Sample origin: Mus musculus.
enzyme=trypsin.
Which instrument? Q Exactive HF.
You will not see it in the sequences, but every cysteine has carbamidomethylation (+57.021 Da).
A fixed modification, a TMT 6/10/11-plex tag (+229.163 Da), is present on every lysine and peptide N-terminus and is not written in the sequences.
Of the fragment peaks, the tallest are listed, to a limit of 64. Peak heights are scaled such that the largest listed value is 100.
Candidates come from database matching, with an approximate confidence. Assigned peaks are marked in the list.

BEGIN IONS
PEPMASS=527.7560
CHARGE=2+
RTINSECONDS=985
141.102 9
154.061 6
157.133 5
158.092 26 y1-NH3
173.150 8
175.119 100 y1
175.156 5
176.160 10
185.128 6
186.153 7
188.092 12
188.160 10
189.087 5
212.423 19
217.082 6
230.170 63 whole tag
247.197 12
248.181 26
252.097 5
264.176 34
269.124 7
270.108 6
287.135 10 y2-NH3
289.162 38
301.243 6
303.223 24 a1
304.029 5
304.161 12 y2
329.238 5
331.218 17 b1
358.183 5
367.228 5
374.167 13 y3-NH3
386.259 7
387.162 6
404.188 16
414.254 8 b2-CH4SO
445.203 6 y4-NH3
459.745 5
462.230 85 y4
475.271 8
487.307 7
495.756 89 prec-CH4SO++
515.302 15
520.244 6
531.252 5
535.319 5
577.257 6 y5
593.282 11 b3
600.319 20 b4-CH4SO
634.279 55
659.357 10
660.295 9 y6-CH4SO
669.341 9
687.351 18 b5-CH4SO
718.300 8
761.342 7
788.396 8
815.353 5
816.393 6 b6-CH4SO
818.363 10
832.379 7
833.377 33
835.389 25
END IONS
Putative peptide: TM[+15.9949]DASER
Certainty: near certain, 99%
Alternatives: nothing close
Mods: oxidation on M2; Calculated mass: 1053.4964 Da; Error: +1.0 ppm; Explained intensity: 50%; Bonds covered: 5 of 6; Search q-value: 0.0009; Observed mass: 1053.497 Da; Stretches of unproven order: A4-S5